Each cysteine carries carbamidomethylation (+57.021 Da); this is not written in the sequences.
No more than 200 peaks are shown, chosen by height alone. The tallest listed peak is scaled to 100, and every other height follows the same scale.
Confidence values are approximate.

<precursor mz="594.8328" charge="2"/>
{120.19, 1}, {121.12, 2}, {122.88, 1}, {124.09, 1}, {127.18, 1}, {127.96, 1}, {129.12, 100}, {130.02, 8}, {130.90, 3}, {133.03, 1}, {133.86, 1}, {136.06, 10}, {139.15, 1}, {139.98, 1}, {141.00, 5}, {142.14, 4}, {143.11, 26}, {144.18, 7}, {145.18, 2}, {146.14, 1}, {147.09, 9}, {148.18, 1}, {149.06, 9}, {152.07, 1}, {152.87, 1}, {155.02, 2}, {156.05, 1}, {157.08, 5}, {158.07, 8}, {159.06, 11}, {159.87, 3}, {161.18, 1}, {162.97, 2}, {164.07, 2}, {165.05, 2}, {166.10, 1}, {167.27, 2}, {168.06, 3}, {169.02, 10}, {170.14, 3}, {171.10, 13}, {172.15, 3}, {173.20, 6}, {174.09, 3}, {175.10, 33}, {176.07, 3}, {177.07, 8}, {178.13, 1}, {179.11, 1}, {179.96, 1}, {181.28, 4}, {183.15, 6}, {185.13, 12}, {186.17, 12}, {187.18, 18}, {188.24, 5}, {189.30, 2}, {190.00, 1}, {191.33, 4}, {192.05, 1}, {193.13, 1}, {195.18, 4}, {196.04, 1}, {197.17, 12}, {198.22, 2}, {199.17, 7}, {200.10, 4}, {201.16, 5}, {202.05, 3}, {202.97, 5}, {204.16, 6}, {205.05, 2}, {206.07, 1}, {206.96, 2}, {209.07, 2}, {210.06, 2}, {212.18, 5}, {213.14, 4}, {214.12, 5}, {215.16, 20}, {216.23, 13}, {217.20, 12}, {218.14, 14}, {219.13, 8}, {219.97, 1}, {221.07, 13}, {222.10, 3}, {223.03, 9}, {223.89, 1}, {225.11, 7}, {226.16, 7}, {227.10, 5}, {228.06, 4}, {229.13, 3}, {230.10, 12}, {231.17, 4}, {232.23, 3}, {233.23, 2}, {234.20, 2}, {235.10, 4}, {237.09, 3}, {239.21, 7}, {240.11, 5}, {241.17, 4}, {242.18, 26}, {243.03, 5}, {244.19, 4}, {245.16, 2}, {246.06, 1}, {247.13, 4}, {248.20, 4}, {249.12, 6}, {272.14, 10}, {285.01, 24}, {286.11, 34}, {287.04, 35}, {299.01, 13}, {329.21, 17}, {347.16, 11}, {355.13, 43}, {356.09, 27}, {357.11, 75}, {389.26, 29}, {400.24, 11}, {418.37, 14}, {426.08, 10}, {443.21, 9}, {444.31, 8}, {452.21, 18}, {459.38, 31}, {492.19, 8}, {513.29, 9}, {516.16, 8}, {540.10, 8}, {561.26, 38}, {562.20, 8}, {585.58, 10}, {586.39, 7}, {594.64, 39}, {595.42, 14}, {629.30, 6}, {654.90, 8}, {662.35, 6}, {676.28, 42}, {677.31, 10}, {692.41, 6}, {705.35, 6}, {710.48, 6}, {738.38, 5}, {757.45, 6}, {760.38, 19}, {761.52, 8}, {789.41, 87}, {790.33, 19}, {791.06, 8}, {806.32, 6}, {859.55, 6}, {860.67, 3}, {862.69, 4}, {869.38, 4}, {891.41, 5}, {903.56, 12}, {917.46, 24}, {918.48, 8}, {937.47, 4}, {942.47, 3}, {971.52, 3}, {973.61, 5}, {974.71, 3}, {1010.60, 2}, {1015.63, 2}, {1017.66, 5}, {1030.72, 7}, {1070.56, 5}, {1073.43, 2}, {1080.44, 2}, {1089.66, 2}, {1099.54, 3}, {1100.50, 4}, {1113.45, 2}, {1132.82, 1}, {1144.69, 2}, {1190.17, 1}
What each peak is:
y7	789.41
y6	676.28
y5	561.26
y1	175.10
y8(2+)	459.38
y3	389.26
y8	917.46
y7+i	790.33
b2	159.06
b4	400.24
b3	272.14
y6+i	677.31
b5	513.29
y1-NH3	158.07
y8+i	918.48
y5+i	562.20
b2-H2O	141.00
y1-H2O	157.08
y10-H2O	1099.54
Shortlist:
1) ASLKLDGDTLR: very high, 99%
Molecular formula: C50H89N15O18
Matched intensity: 24%
Bond coverage: 7 of 10
Species: Mycolicibacterium smegmatis
Order not shown by the fragments: A1-S2, G7-D8, T9-L10

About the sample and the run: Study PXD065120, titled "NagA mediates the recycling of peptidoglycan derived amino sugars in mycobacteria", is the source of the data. Source organism: Mycolicibacterium smegmatis. Conditions of this sample: material: whole cells; medium: Middlebrook 7H9; time: mid-exponential phase (OD600 0.8); genotype: wild type. Proteins were proteolysed with trypsin. The instrument used was Orbitrap Fusion. The fragment scans are low resolution (about ±0.5 m/z).